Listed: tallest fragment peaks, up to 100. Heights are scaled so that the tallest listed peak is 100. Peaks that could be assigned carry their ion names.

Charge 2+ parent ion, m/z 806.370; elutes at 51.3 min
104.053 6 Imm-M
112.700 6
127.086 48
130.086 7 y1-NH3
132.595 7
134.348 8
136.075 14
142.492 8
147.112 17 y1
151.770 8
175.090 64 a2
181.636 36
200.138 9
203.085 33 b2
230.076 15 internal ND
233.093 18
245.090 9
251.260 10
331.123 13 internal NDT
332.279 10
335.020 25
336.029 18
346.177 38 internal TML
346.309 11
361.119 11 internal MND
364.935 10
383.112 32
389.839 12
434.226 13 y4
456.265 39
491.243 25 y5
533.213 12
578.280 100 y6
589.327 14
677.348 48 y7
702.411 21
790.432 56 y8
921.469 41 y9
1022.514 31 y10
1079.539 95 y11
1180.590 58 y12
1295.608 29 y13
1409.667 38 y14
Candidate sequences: {"AMNDTGTMLVSGGTEK": "99%"}
Elemental formula: C64H110N18O26S2; Precursor neutral mass: 1610.725 Da; Residues the ladder does not order: A1-M2, G13-E15

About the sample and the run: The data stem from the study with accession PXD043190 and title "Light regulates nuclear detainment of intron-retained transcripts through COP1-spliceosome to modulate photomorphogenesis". Sample species: Arabidopsis thaliana. The sample: genotype: DCS1 overexpression (YFP tag); treatment: immunoprecipitation bait DCS1 (YFP tag). Proteins were cut into peptides with trypsin. Instrument used: Orbitrap Fusion. Fragmentation used: HCD.